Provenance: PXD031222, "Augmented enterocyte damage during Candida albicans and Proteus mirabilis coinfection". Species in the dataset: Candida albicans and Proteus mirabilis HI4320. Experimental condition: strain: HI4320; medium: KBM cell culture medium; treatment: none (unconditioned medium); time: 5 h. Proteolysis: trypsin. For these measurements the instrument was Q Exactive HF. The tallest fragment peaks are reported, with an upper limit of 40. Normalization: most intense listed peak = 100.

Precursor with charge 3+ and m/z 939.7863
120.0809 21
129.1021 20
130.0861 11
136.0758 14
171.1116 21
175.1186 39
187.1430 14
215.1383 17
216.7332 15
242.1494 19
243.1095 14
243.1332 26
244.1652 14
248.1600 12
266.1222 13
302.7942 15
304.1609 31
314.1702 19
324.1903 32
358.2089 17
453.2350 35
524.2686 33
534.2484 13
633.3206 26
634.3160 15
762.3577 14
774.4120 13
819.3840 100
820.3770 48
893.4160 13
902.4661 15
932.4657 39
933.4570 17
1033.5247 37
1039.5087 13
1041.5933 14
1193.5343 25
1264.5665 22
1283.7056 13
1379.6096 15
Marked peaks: y1 at 175.1186, y2 at 304.1609, y4 at 534.2484, y5 at 633.3206, y6 at 762.3577, y7 at 819.3840, y8 at 932.4657, y9 at 1033.5247, y10 at 1193.5343, y11 at 1264.5665, y12 at 1379.6096, b3 at 324.1903, b4 at 453.2350, b5 at 524.2686, b7 at 774.4120, b8 at 902.4661, int. LG at 171.1116, int. TL-CO at 187.1430, int. TL at 215.1383, int. LE at 243.1332, int. HQ at 266.1222, int. LEA at 314.1702
Hits: {"[Gln->pyro-Glu]-QVLEALHQHTLGQDAC[Carbamidomethyl]TIGEVTEER": "99%"}
Molecular formula: C118H189N35O43S
Calculated mass: 2816.3399 Da
Mass error: -1.0 ppm
Bond coverage: 16 of 24
Protein match: Hydrogenase formation protein (hypE, B4F2X6)
Protein's organism: Proteus mirabilis
Observed mass: 2816.337 Da
Residues the ladder does not order: Q1-L3, L6-H7, H9-Q13, T22-E23